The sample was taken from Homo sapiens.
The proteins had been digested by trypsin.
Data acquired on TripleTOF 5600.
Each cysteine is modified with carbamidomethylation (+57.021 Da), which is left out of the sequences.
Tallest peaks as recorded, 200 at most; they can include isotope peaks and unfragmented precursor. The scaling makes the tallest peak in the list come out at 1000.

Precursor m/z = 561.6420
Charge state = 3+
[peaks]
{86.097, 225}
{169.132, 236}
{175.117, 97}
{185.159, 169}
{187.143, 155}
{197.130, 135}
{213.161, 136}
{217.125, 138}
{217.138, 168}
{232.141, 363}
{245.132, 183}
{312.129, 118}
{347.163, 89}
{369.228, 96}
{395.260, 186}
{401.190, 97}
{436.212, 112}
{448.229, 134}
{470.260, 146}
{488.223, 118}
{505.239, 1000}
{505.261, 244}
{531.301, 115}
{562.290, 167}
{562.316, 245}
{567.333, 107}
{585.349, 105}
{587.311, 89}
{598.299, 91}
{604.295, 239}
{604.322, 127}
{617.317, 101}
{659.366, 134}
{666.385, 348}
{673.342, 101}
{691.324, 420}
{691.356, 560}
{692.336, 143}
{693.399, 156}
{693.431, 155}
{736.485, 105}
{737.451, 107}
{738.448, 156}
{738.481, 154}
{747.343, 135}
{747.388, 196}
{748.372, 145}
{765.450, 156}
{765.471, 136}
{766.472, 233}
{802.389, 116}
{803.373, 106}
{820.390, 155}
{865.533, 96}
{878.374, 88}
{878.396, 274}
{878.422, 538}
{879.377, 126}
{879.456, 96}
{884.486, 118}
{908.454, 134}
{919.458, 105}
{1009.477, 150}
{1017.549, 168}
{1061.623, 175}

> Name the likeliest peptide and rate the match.
VLEQPVVVQSVGTDGR
Confidence: 99%
Also possible: none close

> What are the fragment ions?
86.097 L/I immonium
175.117 y1
213.161 b2
232.141 y2
347.163 y3
401.190 y8-H2O++
470.260 b4
505.239 y5
604.295 y6
666.385 b6
691.324 y7
737.451 a7
765.450 b7
1017.549 y10

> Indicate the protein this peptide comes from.
Large ribosomal subunit protein mL37 (MRPL37, Q9BZE1), residues 335 to 350.